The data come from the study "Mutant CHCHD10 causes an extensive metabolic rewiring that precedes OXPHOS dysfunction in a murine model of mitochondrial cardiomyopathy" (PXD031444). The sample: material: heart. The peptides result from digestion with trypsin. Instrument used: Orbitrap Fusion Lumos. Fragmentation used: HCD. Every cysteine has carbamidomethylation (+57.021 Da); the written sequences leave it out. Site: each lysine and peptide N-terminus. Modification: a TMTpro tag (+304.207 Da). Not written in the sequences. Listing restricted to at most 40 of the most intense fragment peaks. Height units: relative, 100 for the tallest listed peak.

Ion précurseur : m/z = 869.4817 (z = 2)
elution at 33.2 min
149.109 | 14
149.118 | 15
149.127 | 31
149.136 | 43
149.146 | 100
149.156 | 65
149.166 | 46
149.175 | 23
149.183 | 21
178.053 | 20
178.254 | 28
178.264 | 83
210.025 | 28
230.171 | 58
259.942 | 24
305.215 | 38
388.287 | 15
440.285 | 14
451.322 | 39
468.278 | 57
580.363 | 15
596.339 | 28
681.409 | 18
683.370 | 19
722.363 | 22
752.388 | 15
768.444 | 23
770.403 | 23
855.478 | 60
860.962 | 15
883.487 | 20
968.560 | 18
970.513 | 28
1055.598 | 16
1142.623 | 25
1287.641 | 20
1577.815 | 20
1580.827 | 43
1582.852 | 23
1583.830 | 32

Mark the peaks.
y1 = 451.322 | y2 = 580.363 | y3 = 681.409 | y4 = 768.444 | y5 = 855.478 | y6 = 968.560 | y7 = 1055.598 | y8 = 1142.623 | b1 = 468.278 | b2 = 596.339 | b3 = 683.370 | b4 = 770.403 | b5 = 883.487 | b6 = 970.513 | b9 = 1287.641 | b4-H2O = 752.388 | a1 = 440.285 | p-NH3 2+ = 860.962 | tag ion = 305.215

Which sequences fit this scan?
YQSSLSSTEK
Est. probability: 99%

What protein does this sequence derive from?
Endoplasmic reticulum aminopeptidase 1 (Erap1, Q9EQH2), residues 778 to 787.

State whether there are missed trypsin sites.
No site was missed.

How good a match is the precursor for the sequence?
Error in ppm: +2.7 (calculated m/z 869.4794).

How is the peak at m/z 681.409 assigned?
The signal at m/z 681.409 is annotated y3: the last 3 residues (TEK), charge 1+.